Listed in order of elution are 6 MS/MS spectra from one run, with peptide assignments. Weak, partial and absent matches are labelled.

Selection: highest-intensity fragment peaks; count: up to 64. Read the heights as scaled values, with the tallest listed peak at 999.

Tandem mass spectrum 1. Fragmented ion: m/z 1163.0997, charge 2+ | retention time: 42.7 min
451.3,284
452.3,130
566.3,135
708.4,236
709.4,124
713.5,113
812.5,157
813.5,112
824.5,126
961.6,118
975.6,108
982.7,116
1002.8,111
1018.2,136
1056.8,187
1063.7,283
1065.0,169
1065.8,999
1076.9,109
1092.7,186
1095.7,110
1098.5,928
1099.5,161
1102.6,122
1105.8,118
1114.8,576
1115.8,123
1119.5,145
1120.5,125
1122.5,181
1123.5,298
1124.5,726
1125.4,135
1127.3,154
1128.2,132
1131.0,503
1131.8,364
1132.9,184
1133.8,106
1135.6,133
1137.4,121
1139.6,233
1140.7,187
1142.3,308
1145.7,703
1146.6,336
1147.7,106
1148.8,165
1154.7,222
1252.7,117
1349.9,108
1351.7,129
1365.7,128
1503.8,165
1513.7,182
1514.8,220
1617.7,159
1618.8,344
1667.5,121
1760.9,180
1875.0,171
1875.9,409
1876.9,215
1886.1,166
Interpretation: (tmtpro)-GFGFVYFQ(deam)NHDAADK(tmtpro) (confidence 35%); (tmtpro)-GFGFVYFQN(deam)HDAADK(tmtpro) (confidence 30%); something unlisted (confidence 35%)
Fragment matches for the leading candidate:
451.3,284 (y1)
452.3,130 (?)
566.3,135 (y2 or b3)
708.4,236 (y4)
709.4,124 (y4 13C)
713.5,113 (b4)
812.5,157 (b5)
813.5,112 (?)
824.5,126 (?)
961.6,118 (?)
975.6,108 (b6)
982.7,116 (y14^2)
1002.8,111 (?)
1018.2,136 (?)
1056.8,187 (?)
1063.7,283 (?)
1065.0,169 (?)
1065.8,999 (?)
1076.9,109 (?)
1092.7,186 (?)
1095.7,110 (?)
1098.5,928 (?)
1099.5,161 (?)
1102.6,122 (?)
1105.8,118 (?)
1114.8,576 (?)
1115.8,123 (?)
1119.5,145 (?)
1120.5,125 (?)
1122.5,181 (b7)
1123.5,298 (?)
1124.5,726 (?)
1125.4,135 (?)
1127.3,154 (?)
1128.2,132 (?)
1131.0,503 (?)
1131.8,364 (?)
1132.9,184 (?)
1133.8,106 (?)
1135.6,133 (?)
1137.4,121 (?)
1139.6,233 (?)
1140.7,187 (?)
1142.3,308 (?)
1145.7,703 (?)
1146.6,336 (?)
1147.7,106 (?)
1148.8,165 (?)
1154.7,222 (?)
1252.7,117 (?)
1349.9,108 (?)
1351.7,129 (?)
1365.7,128 (b9)
1503.8,165 (?)
1513.7,182 (y10)
1514.8,220 (?)
1617.7,159 (b11)
1618.8,344 (?)
1667.5,121 (?)
1760.9,180 (?)
1875.0,171 (b14)
1875.9,409 (?)
1876.9,215 (?)
1886.1,166 (?)

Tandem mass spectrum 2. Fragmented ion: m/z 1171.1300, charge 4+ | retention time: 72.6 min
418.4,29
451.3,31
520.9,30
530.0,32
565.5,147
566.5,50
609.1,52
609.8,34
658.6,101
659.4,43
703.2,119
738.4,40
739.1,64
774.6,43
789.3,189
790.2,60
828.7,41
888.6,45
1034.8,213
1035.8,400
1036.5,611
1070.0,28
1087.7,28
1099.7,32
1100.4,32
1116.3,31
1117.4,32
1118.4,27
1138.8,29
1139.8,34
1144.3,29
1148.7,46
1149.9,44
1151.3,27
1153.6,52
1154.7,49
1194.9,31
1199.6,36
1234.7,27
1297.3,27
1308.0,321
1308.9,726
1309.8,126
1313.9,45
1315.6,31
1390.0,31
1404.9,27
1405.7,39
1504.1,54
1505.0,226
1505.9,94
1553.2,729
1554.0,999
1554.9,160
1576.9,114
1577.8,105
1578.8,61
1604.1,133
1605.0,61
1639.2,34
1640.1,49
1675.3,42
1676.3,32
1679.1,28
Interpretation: (tmtpro)-IFPPETSASVAATPPPSTASAPAAVNSSASADK(tmtpro)PLSN(deam)MK(tmtpro) (confidence 30%); (tmtpro)-IFPPETSASVAATPPPSTASAPAAVN(deam)SSASADK(tmtpro)PLSNMK(tmtpro) (confidence 25%); (tmtpro)-IFPPETSASVAATPPPSTASAPAAVNSSASADK(tmtpro)PLSNMK(tmtpro) via the M+1 peak (confidence 20%); something unlisted (confidence 25%)
Fragment matches for the leading candidate:
418.4,29 (b1)
451.3,31 (y1)
520.9,30 (?)
530.0,32 (?)
565.5,147 (b2)
566.5,50 (b2 13C)
609.1,52 (?)
609.8,34 (?)
658.6,101 (?)
659.4,43 (?)
703.2,119 (b11^2)
738.4,40 (?)
739.1,64 (?)
774.6,43 (?)
789.3,189 (b13^2)
790.2,60 (?)
828.7,41 (?)
888.6,45 (b5)
1034.8,213 (?)
1035.8,400 (y26^3)
1036.5,611 (?)
1070.0,28 (?)
1087.7,28 (?)
1099.7,32 (?)
1100.4,32 (?)
1116.3,31 (?)
1117.4,32 (?)
1118.4,27 (?)
1138.8,29 (?)
1139.8,34 (?)
1144.3,29 (?)
1148.7,46 (?)
1149.9,44 (?)
1151.3,27 (?)
1153.6,52 (?)
1154.7,49 (?)
1194.9,31 (?)
1199.6,36 (?)
1234.7,27 (?)
1297.3,27 (?)
1308.0,321 (?)
1308.9,726 (?)
1309.8,126 (?)
1313.9,45 (y21^2)
1315.6,31 (?)
1390.0,31 (?)
1404.9,27 (b11)
1405.7,39 (?)
1504.1,54 (?)
1505.0,226 (y25^2)
1505.9,94 (?)
1553.2,729 (y26^2)
1554.0,999 (?)
1554.9,160 (?)
1576.9,114 (b13)
1577.8,105 (b13 13C)
1578.8,61 (?)
1604.1,133 (y27^2)
1605.0,61 (?)
1639.2,34 (?)
1640.1,49 (?)
1675.3,42 (?)
1676.3,32 (?)
1679.1,28 (?)

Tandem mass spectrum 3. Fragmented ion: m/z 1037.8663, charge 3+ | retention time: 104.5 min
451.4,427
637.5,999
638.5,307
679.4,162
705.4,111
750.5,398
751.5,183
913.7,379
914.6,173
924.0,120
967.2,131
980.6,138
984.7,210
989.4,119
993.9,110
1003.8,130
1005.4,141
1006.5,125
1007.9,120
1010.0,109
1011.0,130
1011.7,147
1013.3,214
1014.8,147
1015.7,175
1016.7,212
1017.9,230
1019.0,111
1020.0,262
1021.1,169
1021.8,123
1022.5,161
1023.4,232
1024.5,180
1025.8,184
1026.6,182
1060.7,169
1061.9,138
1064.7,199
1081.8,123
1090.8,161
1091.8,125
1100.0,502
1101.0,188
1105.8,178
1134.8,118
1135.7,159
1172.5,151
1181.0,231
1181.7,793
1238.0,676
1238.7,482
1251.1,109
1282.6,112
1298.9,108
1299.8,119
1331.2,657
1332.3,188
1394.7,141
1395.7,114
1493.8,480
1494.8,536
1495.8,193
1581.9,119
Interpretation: (tmtpro)-SSLSPDDQ(deam)FLVSGSSDEAAYIWK(tmtpro) (confidence 85%); something unlisted (confidence 15%)
Precursor mass error: +6.1 ppm; From protein: Denticleless protein homolog (DTL, Q9NZJ0)
Fragment matches:
451.4,427 (y1)
637.5,999 (y2)
638.5,307 (y2 13C)
679.4,162 (b4)
705.4,111 (?)
750.5,398 (y3)
751.5,183 (y3 13C)
913.7,379 (y4)
914.6,173 (y4 13C)
924.0,120 (?)
967.2,131 (?)
980.6,138 (?)
984.7,210 (y5)
989.4,119 (?)
993.9,110 (?)
1003.8,130 (?)
1005.4,141 (?)
1006.5,125 (?)
1007.9,120 (?)
1010.0,109 (?)
1011.0,130 (?)
1011.7,147 (?)
1013.3,214 (?)
1014.8,147 (?)
1015.7,175 (?)
1016.7,212 (?)
1017.9,230 (?)
1019.0,111 (?)
1020.0,262 (b17-H2O^2)
1021.1,169 (?)
1021.8,123 (?)
1022.5,161 (?)
1023.4,232 (?)
1024.5,180 (?)
1025.8,184 (?)
1026.6,182 (?)
1060.7,169 (?)
1061.9,138 (?)
1064.7,199 (b18^2)
1081.8,123 (?)
1090.8,161 (?)
1091.8,125 (?)
1100.0,502 (b19^2)
1101.0,188 (?)
1105.8,178 (?)
1134.8,118 (?)
1135.7,159 (b8)
1172.5,151 (?)
1181.0,231 (?)
1181.7,793 (b20^2)
1238.0,676 (b21^2)
1238.7,482 (?)
1251.1,109 (?)
1282.6,112 (b9)
1298.9,108 (?)
1299.8,119 (y8)
1331.2,657 (b22^2)
1332.3,188 (?)
1394.7,141 (?)
1395.7,114 (?)
1493.8,480 (?)
1494.8,536 (b11)
1495.8,193 (b11 13C)
1581.9,119 (b12)

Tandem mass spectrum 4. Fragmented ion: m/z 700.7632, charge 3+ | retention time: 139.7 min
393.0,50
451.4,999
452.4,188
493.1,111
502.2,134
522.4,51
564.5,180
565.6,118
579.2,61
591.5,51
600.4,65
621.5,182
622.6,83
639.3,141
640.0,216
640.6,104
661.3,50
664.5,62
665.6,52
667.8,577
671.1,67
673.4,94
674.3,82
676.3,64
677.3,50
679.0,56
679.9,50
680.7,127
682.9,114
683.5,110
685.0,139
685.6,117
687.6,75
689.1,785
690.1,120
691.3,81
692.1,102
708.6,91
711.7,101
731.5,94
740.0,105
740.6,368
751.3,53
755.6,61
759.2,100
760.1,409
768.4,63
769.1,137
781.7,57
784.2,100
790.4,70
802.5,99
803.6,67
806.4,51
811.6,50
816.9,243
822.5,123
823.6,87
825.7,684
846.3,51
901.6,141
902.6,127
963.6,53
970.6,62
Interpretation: (tmtpro)-ILASLVTQFNSGLK(tmtpro) via the M+1 peak (confidence 50%); (tmtpro)-ILASLVTQFN(deam)SGLK(tmtpro) (confidence 45%)
From protein: Symplekin (SYMPK, Q92797)
Fragment matches for the leading candidate:
393.0,50 (?)
451.4,999 (y1)
452.4,188 (y1 13C)
493.1,111 (?)
502.2,134 (b7^2)
522.4,51 (?)
564.5,180 (y2)
565.6,118 (?)
579.2,61 (?)
591.5,51 (?)
600.4,65 (?)
621.5,182 (y3)
622.6,83 (y3 13C)
639.3,141 (?)
640.0,216 (?)
640.6,104 (?)
661.3,50 (?)
664.5,62 (?)
665.6,52 (?)
667.8,577 (?)
671.1,67 (?)
673.4,94 (?)
674.3,82 (?)
676.3,64 (?)
677.3,50 (?)
679.0,56 (?)
679.9,50 (?)
680.7,127 (?)
682.9,114 (?)
683.5,110 (?)
685.0,139 (?)
685.6,117 (?)
687.6,75 (?)
689.1,785 (?)
690.1,120 (?)
691.3,81 (?)
692.1,102 (?)
708.6,91 (y4)
711.7,101 (?)
731.5,94 (?)
740.0,105 (b11^2)
740.6,368 (?)
751.3,53 (?)
755.6,61 (?)
759.2,100 (?)
760.1,409 (?)
768.4,63 (?)
769.1,137 (?)
781.7,57 (?)
784.2,100 (?)
790.4,70 (?)
802.5,99 (?)
803.6,67 (?)
806.4,51 (?)
811.6,50 (?)
816.9,243 (?)
822.5,123 (y5)
823.6,87 (?)
825.7,684 (?)
846.3,51 (?)
901.6,141 (b6)
902.6,127 (?)
963.6,53 (?)
970.6,62 (?)

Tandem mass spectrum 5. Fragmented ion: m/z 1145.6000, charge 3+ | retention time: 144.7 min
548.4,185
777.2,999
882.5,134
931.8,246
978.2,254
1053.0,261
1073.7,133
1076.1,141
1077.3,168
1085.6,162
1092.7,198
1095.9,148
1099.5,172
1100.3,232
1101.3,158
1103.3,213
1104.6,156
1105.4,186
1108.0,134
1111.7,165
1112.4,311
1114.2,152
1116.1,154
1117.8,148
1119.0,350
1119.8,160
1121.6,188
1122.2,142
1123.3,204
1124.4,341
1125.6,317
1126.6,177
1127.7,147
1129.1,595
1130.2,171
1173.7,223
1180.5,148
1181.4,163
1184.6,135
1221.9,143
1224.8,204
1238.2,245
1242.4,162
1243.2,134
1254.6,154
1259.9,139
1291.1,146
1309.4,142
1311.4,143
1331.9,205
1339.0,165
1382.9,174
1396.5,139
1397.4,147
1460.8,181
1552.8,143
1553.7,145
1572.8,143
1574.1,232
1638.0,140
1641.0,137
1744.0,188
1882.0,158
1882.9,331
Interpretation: (tmtpro)-SSRPEFDWQ(deam)DPLVLEEQLTTDEILIR (confidence 45%); (tmtpro)-SSR(cit)PEFDWQDPLVLEEQLTTDEILIR (confidence 5%); something unlisted (confidence 50%)
Fragment matches for the leading candidate:
548.4,185 (?)
777.2,999 (b10^2)
882.5,134 (b12^2)
931.8,246 (?)
978.2,254 (?)
1053.0,261 (b15^2)
1073.7,133 (y9)
1076.1,141 (?)
1077.3,168 (?)
1085.6,162 (?)
1092.7,198 (?)
1095.9,148 (?)
1099.5,172 (?)
1100.3,232 (?)
1101.3,158 (?)
1103.3,213 (?)
1104.6,156 (?)
1105.4,186 (?)
1108.0,134 (?)
1111.7,165 (?)
1112.4,311 (?)
1114.2,152 (?)
1116.1,154 (?)
1117.8,148 (b16^2)
1119.0,350 (?)
1119.8,160 (?)
1121.6,188 (?)
1122.2,142 (?)
1123.3,204 (?)
1124.4,341 (?)
1125.6,317 (?)
1126.6,177 (?)
1127.7,147 (?)
1129.1,595 (?)
1130.2,171 (?)
1173.7,223 (?)
1180.5,148 (?)
1181.4,163 (?)
1184.6,135 (y10-NH3)
1221.9,143 (?)
1224.8,204 (?)
1238.2,245 (b18^2)
1242.4,162 (?)
1243.2,134 (?)
1254.6,154 (?)
1259.9,139 (?)
1291.1,146 (?)
1309.4,142 (?)
1311.4,143 (?)
1331.9,205 (?)
1339.0,165 (?)
1382.9,174 (?)
1396.5,139 (b21^2)
1397.4,147 (?)
1460.8,181 (?)
1552.8,143 (?)
1553.7,145 (?)
1572.8,143 (y13)
1574.1,232 (?)
1638.0,140 (?)
1641.0,137 (?)
1744.0,188 (?)
1882.0,158 (y16)
1882.9,331 (?)

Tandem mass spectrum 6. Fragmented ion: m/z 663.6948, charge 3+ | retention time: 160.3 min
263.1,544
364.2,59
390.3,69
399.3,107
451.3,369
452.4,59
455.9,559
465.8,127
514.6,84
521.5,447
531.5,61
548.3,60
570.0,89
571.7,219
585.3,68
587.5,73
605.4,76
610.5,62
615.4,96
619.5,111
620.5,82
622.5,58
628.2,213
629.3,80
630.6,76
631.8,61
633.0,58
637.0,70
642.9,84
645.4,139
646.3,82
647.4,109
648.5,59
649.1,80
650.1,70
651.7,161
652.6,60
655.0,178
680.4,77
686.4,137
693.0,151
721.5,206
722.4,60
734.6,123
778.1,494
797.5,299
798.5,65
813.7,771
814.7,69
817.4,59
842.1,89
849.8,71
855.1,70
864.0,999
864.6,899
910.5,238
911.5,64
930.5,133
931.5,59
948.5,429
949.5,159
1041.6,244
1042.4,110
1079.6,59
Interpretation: (tmtpro)-YETVIMPVFGIATPF (confidence 99%)
Precursor mass error: -1.4 ppm; From protein: FACT complex subunit SPT16 (SUPT16H, Q9Y5B9)
Fragment matches:
263.1,544 (y2)
364.2,59 (y3)
390.3,69 (?)
399.3,107 (b4^2)
451.3,369 (?)
452.4,59 (?)
455.9,559 (b5^2)
465.8,127 (?)
514.6,84 (?)
521.5,447 (b6^2)
531.5,61 (?)
548.3,60 (y5)
570.0,89 (b7^2)
571.7,219 (?)
585.3,68 (?)
587.5,73 (?)
605.4,76 (y6)
610.5,62 (b8-H2O^2)
615.4,96 (?)
619.5,111 (b8^2)
620.5,82 (?)
622.5,58 (?)
628.2,213 (?)
629.3,80 (?)
630.6,76 (?)
631.8,61 (?)
633.0,58 (?)
637.0,70 (?)
642.9,84 (?)
645.4,139 (?)
646.3,82 (?)
647.4,109 (?)
648.5,59 (?)
649.1,80 (?)
650.1,70 (?)
651.7,161 (?)
652.6,60 (?)
655.0,178 (?)
680.4,77 (b3-H2O)
686.4,137 (?)
693.0,151 (b9^2)
721.5,206 (b10^2)
722.4,60 (?)
734.6,123 (?)
778.1,494 (b11^2)
797.5,299 (b4)
798.5,65 (b4 13C)
813.7,771 (b12^2)
814.7,69 (?)
817.4,59 (?)
842.1,89 (?)
849.8,71 (?)
855.1,70 (b13-H2O^2)
864.0,999 (b13^2)
864.6,899 (?)
910.5,238 (b5)
911.5,64 (b5 13C)
930.5,133 (y9-H2O)
931.5,59 (y9-H2O 13C)
948.5,429 (y9)
949.5,159 (y9 13C)
1041.6,244 (b6)
1042.4,110 (b6 13C)
1079.6,59 (y10)

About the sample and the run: Taxon: Homo sapiens. Peptides were generated by digestion with trypsin. How were the spectra acquired? On Orbitrap Fusion Lumos, using CID. Fragment m/z values are accurate only to about 0.5.